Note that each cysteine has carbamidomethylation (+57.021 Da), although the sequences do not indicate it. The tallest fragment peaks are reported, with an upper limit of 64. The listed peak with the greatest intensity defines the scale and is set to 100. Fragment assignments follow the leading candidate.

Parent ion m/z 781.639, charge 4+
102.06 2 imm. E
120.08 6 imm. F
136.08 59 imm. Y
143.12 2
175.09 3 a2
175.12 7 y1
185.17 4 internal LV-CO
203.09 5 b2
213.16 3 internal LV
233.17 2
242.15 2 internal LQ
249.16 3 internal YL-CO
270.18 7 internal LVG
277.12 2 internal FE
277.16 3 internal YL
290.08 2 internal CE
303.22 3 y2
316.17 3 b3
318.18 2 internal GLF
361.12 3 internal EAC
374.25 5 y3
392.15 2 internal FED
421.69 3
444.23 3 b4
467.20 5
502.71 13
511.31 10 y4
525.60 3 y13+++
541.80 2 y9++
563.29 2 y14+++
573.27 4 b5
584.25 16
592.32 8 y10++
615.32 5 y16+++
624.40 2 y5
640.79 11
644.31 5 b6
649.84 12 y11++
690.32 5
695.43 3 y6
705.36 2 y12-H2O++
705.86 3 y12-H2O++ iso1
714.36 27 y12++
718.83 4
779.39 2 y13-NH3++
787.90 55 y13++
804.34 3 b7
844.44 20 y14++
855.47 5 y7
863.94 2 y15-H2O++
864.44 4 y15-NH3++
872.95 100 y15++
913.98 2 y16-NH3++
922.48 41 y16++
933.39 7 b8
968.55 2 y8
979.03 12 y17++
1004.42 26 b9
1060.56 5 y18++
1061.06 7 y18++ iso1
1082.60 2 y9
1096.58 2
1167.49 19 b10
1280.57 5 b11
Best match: MALQEACEAYLVGLFEDTNLCAIHAKR - 0.99
Elemental formula: C135H215N37O42S3
Calculated mass: 3122.4987 Da
Share of listed intensity explained: 89%
Backbone bonds with an ion: 25 of 26

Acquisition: This sample is of Homo sapiens origin. Experimental condition: clinical group: histologically normal; time: fetal; material: ovary; extract: basic reversed-phase peptide fractionation; method: basic reversed-phase fractionation, LTQ Orbitrap Velos; fraction: 07. Fragmentation = HCD.